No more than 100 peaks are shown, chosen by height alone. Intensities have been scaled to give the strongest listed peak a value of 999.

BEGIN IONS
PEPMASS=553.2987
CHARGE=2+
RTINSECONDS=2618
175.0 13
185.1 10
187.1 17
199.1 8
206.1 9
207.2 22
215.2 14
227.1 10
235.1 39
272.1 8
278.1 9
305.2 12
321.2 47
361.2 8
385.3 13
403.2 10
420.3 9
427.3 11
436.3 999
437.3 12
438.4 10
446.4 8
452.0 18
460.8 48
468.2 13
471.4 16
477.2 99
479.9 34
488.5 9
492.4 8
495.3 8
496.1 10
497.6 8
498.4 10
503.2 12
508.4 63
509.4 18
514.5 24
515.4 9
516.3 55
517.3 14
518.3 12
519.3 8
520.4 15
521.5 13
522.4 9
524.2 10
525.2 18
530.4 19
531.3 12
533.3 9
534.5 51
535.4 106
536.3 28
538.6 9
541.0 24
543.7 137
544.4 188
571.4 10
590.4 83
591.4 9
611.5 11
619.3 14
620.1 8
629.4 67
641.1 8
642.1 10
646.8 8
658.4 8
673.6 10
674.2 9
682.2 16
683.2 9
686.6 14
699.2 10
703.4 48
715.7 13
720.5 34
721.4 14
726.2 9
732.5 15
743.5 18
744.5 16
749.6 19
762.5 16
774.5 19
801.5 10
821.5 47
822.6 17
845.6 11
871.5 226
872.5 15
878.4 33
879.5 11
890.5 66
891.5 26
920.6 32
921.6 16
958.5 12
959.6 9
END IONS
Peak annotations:
477.2	y5+
590.4	y6+
703.4	y7+
871.5	y9+
436.3	y9++
479.9	y10++
235.1	b2+
516.3	b5+
629.4	b6+
207.2	a2+
544.4	prec-H2O++
517.3	b5+ isotope
591.4	y6+ isotope
872.5	y9+ isotope
Best hit: FSPALIGN(deam)GTK
Chance of being right: 0.98
Alternatives: n/a
Elemental formula: C50H80N12O16
Theoretical neutral mass: 1104.5815 Da
Explained intensity: 54%
Backbone bonds with an ion: 5 of 10
Protein match: Oligopeptide transport system permease protein (SAMN02745229_00302, A0A1M5QH15)
Measured neutral mass: 1104.583 Da
Order not fixed by the main ion series: P3-A4, G7-K11

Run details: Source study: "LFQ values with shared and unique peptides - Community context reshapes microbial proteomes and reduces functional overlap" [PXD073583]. Recorded for this sample: medium: YCFA medium. Proteolytic enzyme: trypsin. Fragmentation was done with CID. The fragment scans are low resolution (about ±0.5 m/z).